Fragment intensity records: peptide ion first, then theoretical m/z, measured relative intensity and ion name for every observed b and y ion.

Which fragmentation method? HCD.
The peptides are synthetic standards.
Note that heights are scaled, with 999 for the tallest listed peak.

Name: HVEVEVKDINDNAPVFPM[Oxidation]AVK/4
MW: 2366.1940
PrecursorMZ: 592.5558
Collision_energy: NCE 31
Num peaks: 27
147.113 269 y1
159.113 26 y3++
233.126 36 b4++
237.135 419 b2
246.181 53 y2
281.157 92 y5++
297.648 29 b5++
317.218 33 y3
354.691 72 y6++
366.177 166 b3
452.752 999 y8++
464.254 40 y4
465.246 271 b4
468.743 113 b8++
488.576 229 b13+++
525.285 145 b9++
561.307 772 y5
582.306 230 b10++
591.978 244 y16+++
594.288 416 b5
639.820 665 b11++
693.357 385 b6
696.841 296 b12++
708.375 642 y6
732.360 226 b13++
807.443 195 y7
904.496 625 y8

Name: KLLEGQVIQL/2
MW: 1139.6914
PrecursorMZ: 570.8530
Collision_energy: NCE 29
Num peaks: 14
132.102 161 y1
260.160 319 y2
335.200 51 b6++
355.270 49 b3
373.245 45 y3
384.734 72 b7++
441.276 25 b8++
484.313 55 b4
505.306 24 b9++
541.334 14 b5
669.393 311 b6
768.461 999 b7
881.545 761 b8
1009.604 152 b9

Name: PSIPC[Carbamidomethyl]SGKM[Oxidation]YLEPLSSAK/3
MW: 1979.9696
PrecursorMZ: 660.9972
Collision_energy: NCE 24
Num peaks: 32
147.113 14 y1
185.092 136 b2
218.150 7 y2
298.176 146 b3
301.679 7 y6++
305.182 6 y3
392.214 15 y4
395.229 6 b4
487.725 11 b9++
505.298 5 y5
555.260 24 b5
569.257 20 b10++
577.792 15 y10++
602.351 114 y6
625.799 26 b11++
641.839 8 y11++
670.350 12 y12++
690.320 46 b12++
699.313 6 b7
713.866 19 y13++
731.393 59 y7
738.847 4 b13++
793.881 24 y14++
827.408 26 b8
842.408 999 y15++
844.477 34 y8
898.950 96 y16++
942.466 93 y17++
1007.541 29 y9
1154.576 13 y10
1379.633 4 b12
1426.725 5 y13

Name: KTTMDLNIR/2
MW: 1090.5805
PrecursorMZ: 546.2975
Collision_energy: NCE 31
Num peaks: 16
175.119 77 y1
230.150 97 b2
288.203 17 y2
331.198 8 b3
402.246 42 y3
431.726 8 y7++
462.238 16 b4
515.330 227 y4
577.265 53 b5
630.357 199 y5
690.349 6 b6
761.397 257 y6
804.392 28 b7
862.445 885 y7
917.476 14 b8
963.493 999 y8

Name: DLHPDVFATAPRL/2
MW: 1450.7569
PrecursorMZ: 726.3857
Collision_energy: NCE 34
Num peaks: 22
132.102 6 y1
229.118 7 b2
288.203 3 y2
366.177 659 b3
385.256 53 y3
456.293 37 y4
463.230 5 b4
543.801 31 y10++
557.341 50 y5
578.257 32 b5
612.330 107 y11++
628.378 74 y6
668.872 7 y12++
677.325 18 b6
775.446 123 y7
824.394 7 b7
874.515 216 y8
895.431 7 b8
989.541 93 y9
1067.516 5 b10
1086.594 999 y10
1223.653 10 y11

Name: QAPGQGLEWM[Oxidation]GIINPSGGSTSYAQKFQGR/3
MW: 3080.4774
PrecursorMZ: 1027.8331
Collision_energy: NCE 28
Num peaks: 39
175.119 96 y1
200.103 177 b2
232.140 136 y2
297.156 56 b3
354.177 55 b4
360.199 156 y3
499.264 43 y8++
507.267 241 y4
542.780 43 y9++
593.304 53 y10++
635.362 169 y5
636.820 52 y11++
652.341 65 b7
665.331 60 y12++
693.842 113 y13++
737.358 88 y14++
763.421 181 y6
781.384 67 b8
785.884 999 y15++
834.458 181 y7
842.906 455 y16++
899.448 155 y17++
967.463 63 b9
984.500 263 y19++
997.521 140 y8
1058.018 141 y20++
1084.553 166 y9
1114.499 31 b10
1151.058 130 y21++
1185.601 139 y10
1215.579 92 y22++
1272.633 111 y11
1300.632 83 y24++
1329.655 121 y12
1386.676 189 y13
1473.708 59 y14
1570.761 420 y15
1684.804 173 y16
1797.888 64 y17

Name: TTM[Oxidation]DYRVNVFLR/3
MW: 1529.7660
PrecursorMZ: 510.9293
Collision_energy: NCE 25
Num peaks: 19
175.119 15 y1
203.103 162 b2
288.203 11 y2
350.138 4 b3
392.668 7 b6++
435.271 49 y3
442.203 7 b7++
452.280 34 y7++
465.165 26 b4
499.224 8 b8++
533.811 284 y8++
548.758 6 b9++
591.325 275 y9++
648.383 21 y5
664.843 999 y10++
715.366 188 y11++
747.451 12 y6
883.398 3 b7
997.441 4 b8